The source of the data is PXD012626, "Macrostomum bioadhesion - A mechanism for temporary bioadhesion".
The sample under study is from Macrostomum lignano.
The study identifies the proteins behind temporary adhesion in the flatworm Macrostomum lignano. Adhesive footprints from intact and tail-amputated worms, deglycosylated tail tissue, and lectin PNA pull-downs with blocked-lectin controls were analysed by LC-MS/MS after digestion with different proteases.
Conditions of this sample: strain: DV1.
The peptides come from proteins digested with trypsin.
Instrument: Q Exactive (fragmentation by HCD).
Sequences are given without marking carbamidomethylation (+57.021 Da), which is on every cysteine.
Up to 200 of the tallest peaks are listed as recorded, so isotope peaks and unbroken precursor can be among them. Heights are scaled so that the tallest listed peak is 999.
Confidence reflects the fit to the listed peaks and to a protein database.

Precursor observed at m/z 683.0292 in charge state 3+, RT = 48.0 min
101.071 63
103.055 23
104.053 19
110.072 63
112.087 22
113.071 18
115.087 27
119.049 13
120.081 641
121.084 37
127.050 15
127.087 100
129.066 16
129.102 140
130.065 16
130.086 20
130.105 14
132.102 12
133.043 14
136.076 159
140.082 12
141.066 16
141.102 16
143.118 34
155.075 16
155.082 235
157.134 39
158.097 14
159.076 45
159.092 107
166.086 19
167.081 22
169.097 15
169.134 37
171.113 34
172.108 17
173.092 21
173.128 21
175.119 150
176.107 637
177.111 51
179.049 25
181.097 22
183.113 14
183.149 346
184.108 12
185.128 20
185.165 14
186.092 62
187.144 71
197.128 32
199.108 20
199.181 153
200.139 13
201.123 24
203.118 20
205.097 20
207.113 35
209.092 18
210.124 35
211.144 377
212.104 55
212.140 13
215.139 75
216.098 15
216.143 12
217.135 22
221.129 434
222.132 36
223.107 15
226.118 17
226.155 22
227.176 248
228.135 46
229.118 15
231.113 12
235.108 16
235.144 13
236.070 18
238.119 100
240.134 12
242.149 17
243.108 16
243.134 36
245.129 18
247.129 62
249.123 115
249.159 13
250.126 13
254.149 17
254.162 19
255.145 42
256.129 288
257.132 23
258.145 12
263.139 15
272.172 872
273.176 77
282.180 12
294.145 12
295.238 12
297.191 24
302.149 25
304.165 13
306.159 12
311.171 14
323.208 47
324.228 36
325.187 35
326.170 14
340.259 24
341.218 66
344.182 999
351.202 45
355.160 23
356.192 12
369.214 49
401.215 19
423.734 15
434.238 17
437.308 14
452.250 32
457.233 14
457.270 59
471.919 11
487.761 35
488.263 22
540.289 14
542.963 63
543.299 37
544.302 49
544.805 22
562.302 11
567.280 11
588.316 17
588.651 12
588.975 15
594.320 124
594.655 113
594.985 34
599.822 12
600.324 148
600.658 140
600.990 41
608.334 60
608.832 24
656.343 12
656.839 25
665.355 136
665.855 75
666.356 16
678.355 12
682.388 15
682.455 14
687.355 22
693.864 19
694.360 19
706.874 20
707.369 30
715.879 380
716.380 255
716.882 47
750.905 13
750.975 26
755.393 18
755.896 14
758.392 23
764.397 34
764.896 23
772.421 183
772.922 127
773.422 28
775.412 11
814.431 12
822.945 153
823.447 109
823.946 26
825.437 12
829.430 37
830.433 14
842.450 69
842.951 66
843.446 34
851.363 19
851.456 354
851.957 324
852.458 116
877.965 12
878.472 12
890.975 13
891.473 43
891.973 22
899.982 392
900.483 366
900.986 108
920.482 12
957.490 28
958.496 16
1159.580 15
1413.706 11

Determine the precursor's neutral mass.
By the relation M = (m/z − 1.00728) × 3, M is 2046.066 Da.

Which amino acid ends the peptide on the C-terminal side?
R = arginine.

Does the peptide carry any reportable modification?
No, there is none to report.

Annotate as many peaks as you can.
* 175.119 = y1
* 272.172 = y2
* 401.215 = y3
* 423.734 = y7++
* 487.761 = y8++
* 544.302 = y9++
* 608.334 = y10++
* 665.355 = y11++
* 715.879 = y12++
* 772.421 = y13++
* 822.945 = y14++
* 851.456 = y15++
* 899.982 = y16++
* 600.324 = y16+++
* 249.123 = b2
* 254.162 = y2-H2O
* 255.145 = y2-NH3
* 540.289 = y4-NH3
* 687.355 = y5-NH3
* 344.182 = y5-NH3++
* 758.392 = y6-NH3
* 829.430 = y7-NH3
* 957.490 = y8-NH3
* 599.822 = y10-NH3++
* 656.343 = y11-H2O++
* 656.839 = y11-NH3++
* 706.874 = y12-H2O++
* 707.369 = y12-NH3++
* 814.431 = y14-NH3++
* 842.450 = y15-H2O++
* 890.975 = y16-H2O++
* 891.473 = y16-NH3++
* 231.113 = b2-H2O
* 221.129 = a2
* 127.087 = int PG-CO
* 141.066 = int GT-H2O
* 155.082 = int PG
* 159.076 = int GT
* 171.113 = int TP-CO
* 181.097 = int TP-H2O
* 187.144 = int TL-CO
* 197.128 = int TL-H2O
* 199.108 = int TP
* 215.139 = int TL
* 216.098 = int TN
* 238.119 = int TPG-H2O
* 242.149 = int QI
* 243.108 = int NQ
* 256.129 = int TPG
* 356.192 = int NQI
* 369.214 = int PGTL
* 101.071 = imm. Q
* 112.087 = imm. R-NH3
* 120.081 = imm. F
* 121.084 = imm. F isotope
* 216.143 = int TL isotope
* 222.132 = a2 isotope
* 250.126 = b2 isotope
* 257.132 = int TPG isotope
* 273.176 = y2 isotope
* 488.263 = y8++ isotope
* 544.805 = y9++ isotope
* 600.658 = y16+++ isotope
* 600.990 = y16+++ 2nd isotope
* 608.832 = y10++ isotope
* 665.855 = y11++ isotope
* 666.356 = y11++ 2nd isotope
* 716.380 = y12++ isotope
* 716.882 = y12++ 2nd isotope
* 772.922 = y13++ isotope
* 773.422 = y13++ 2nd isotope
* 823.447 = y14++ isotope
* 823.946 = y14++ 2nd isotope
* 830.433 = y7-NH3 isotope
* 842.951 = y15-H2O++ isotope
* 843.446 = y15-H2O++ 2nd isotope
* 851.957 = y15++ isotope
* 852.458 = y15++ 2nd isotope
* 891.973 = y16-NH3++ isotope
* 900.483 = y16++ isotope
* 900.986 = y16++ 2nd isotope
* 958.496 = y8-NH3 isotope

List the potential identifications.
FTPGTLTNQIQAAFREPR
Assignment confidence: 99%